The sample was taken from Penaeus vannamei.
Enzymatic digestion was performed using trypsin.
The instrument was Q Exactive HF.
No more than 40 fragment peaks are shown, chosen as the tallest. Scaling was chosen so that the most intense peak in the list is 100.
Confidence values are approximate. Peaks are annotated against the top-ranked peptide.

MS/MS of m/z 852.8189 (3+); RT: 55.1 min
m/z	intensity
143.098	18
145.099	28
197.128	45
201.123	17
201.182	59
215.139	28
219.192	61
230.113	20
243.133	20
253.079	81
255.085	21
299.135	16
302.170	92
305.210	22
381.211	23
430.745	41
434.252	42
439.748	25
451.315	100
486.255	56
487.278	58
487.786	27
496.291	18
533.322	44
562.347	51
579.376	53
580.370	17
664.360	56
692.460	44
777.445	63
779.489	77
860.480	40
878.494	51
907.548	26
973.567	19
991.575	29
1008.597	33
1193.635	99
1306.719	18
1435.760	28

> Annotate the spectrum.
451.315 (y1), 1193.635 (b8), 302.170 (internal TLS), 779.489 (y4), 777.445 (b4), 664.360 (b3), 579.376 (y2), 878.494 (b5), 562.347 (y2-NH3), 197.128 (internal LT-H2O), 533.322 (b2), 692.460 (y3), 434.252 (b1), 860.480 (b5-H2O), 1008.597 (y6), 991.575 (b6), 215.139 (internal LT), 1435.760 (b10), 907.548 (y5), 305.210 (intact tag), 243.133 (internal IE), 230.113 (internal TQ), 973.567 (b6-H2O), 496.291 (y6-NH3(2+)), 1306.719 (b9), 201.123 (internal LS)

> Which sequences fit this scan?
[iTRAQ8plex]-EVMLTLSDIELTQSLQK[iTRAQ8plex] 0.99

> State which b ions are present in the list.
b1, b2, b3, b4, b5, b6, b8, b9 and b10.

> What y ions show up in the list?
y1, y2, y3, y4, y5 and y6.

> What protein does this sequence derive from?
Poly [ADP-ribose] polymerase (C7M84_016973, A0A3R7LWK6), residues 1144 to 1160; number of other genes with the same peptide: 2.

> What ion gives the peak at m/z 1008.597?
Ion y6 is the peak at m/z 1008.597: the last 6 residues (TQSLQK), charge 1+.